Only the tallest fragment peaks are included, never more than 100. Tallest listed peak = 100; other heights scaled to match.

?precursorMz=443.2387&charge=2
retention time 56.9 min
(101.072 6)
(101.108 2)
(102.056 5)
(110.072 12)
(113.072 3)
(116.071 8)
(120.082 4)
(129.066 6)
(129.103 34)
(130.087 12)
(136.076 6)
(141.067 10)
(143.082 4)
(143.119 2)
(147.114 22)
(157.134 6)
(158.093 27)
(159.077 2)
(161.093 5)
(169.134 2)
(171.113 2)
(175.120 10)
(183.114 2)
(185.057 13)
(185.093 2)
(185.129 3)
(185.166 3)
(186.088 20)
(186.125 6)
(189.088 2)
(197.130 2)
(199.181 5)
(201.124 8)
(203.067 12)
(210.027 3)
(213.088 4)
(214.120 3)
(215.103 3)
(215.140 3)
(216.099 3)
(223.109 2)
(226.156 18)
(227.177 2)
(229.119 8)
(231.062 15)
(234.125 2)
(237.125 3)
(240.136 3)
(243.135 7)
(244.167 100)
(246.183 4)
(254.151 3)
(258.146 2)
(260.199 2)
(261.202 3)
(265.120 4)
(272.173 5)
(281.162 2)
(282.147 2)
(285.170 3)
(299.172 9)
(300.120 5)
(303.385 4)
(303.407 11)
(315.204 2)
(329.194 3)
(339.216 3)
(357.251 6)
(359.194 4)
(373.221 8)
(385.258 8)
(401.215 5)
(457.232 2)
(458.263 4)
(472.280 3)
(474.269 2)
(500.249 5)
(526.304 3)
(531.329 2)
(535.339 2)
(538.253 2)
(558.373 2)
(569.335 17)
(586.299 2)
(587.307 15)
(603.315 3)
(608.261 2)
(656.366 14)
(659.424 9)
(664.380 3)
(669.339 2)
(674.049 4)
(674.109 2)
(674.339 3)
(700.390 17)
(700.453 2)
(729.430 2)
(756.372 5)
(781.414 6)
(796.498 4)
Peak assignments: Imm-K 101.11, Imm-E 102.06, y1-H2O 129.10, y1-NH3 130.09, y1 147.11, a2 158.09, b2 186.09, y2-H2O 226.16, y2 244.17, b3-H2O 281.16, b3-NH3 282.15, b3 299.17, y3 359.19, IEVD internal 457.23, y4 458.26, y5 587.31, y6 700.39
Candidate: NAIEVDPK [very high]
Modifications: none
Calculated monoisotopic mass: 884.4603 Da
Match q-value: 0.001
Looks chimeric with: DDSPDLPK (2+), giving b2 231.06, y3 357.25, y4 472.28, y5 569.34, y6 656.37

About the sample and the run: In terms of species, the sample is from Drosophila melanogaster. The digestion used trypsin. Fragment ions were generated by HCD.